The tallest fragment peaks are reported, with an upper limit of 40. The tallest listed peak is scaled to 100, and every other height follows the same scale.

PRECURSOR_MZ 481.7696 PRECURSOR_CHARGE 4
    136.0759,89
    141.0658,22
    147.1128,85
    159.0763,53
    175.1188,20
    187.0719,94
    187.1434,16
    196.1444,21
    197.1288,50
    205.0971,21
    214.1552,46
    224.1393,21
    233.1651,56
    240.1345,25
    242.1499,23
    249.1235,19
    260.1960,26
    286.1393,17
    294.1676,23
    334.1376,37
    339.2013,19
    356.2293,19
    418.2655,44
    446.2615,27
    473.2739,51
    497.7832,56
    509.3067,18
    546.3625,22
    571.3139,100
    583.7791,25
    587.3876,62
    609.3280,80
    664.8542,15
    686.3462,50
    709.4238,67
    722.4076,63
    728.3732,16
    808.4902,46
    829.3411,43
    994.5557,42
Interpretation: QKVIGAGEFGEVYKGTLK 99%
Elemental formula: C88H142N22O26 | Precursor mass error: +1.4 ppm | Intensity explained: 58% | Cleavages seen: 10 of 17 | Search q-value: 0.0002 | Source protein: Ephrin type-A receptor 2 (Epha2, Q03145) | Location: 617-634 | Taxon: Mus musculus
Ion assignments:
    136.0759,89 [imm Y]
    141.0658,22 [internal GT-H2O]
    147.1128,85 [y1]
    159.0763,53 [internal GT]
    175.1188,20 [unassigned]
    187.0719,94 [internal GE]
    187.1434,16 [unassigned]
    196.1444,21 [unassigned]
    197.1288,50 [unassigned]
    205.0971,21 [internal FG]
    214.1552,46 [unassigned]
    224.1393,21 [unassigned]
    233.1651,56 [unassigned]
    240.1345,25 [b2-NH3]
    242.1499,23 [internal IGA]
    249.1235,19 [unassigned]
    260.1960,26 [y2]
    286.1393,17 [internal GEV]
    294.1676,23 [unassigned]
    334.1376,37 [internal GEF]
    339.2013,19 [b3-NH3]
    356.2293,19 [b3]
    418.2655,44 [y4]
    446.2615,27 [unassigned]
    473.2739,51 [unassigned]
    497.7832,56 [y9++]
    509.3067,18 [b5-NH3]
    546.3625,22 [y5]
    571.3139,100 [y10++]
    583.7791,25 [unassigned]
    587.3876,62 [unassigned]
    609.3280,80 [unassigned]
    664.8542,15 [unassigned]
    686.3462,50 [unassigned]
    709.4238,67 [y6]
    722.4076,63 [unassigned]
    728.3732,16 [y14++]
    808.4902,46 [y7]
    829.3411,43 [unassigned]
    994.5557,42 [y9]

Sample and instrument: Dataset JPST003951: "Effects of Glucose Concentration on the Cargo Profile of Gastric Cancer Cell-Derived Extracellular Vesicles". Species sampled: Mus musculus. Recorded for this sample: strain: GAN-KP gastric cancer cells; material: extracellular vesicles from conditioned medium. The protease here was trypsin. Tandem mass spectra were obtained on Q Exactive.